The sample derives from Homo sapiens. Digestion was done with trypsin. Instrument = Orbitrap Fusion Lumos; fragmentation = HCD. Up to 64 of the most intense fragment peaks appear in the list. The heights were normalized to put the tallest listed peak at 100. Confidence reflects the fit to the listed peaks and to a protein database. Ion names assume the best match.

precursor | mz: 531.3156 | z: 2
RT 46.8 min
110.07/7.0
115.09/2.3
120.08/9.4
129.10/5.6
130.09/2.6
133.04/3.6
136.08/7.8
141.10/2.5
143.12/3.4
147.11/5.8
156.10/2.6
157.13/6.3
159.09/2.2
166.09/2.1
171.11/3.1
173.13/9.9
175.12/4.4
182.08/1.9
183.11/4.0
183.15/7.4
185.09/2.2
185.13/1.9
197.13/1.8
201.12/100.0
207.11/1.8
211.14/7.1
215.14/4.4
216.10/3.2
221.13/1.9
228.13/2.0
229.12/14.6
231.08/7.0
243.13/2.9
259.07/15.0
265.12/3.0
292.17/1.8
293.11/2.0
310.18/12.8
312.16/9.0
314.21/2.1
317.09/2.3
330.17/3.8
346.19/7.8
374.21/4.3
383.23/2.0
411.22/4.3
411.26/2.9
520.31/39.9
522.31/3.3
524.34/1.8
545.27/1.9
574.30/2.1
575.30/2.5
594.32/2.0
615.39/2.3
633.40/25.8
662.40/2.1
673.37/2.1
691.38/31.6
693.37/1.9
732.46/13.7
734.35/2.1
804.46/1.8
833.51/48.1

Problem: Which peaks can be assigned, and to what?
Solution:
- y1, 147.11
- y2, 310.18
- y4, 520.31
- y5, 633.40
- y6, 732.46
- y7, 833.51
- b2, 229.12
- b3, 330.17
- y1-H2O, 129.10
- y1-NH3, 130.09
- y2-H2O, 292.17
- b3-H2O, 312.16
- b4-H2O, 411.22
- a2, 201.12
- prec-H2O 2+, 522.31
- internal-LP-CO, 183.15
- internal-IT-H2O, 197.13
- internal-LP, 211.14
- internal-IT, 215.14
- internal-ITV, 314.21
- internal-PIY, 374.21
- internal-TVLP, 411.26
- imm. Y, 136.08

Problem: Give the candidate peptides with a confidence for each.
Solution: DITVLPIYK (99%)

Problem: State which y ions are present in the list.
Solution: y1, y2, y4, y5, y6 and y7.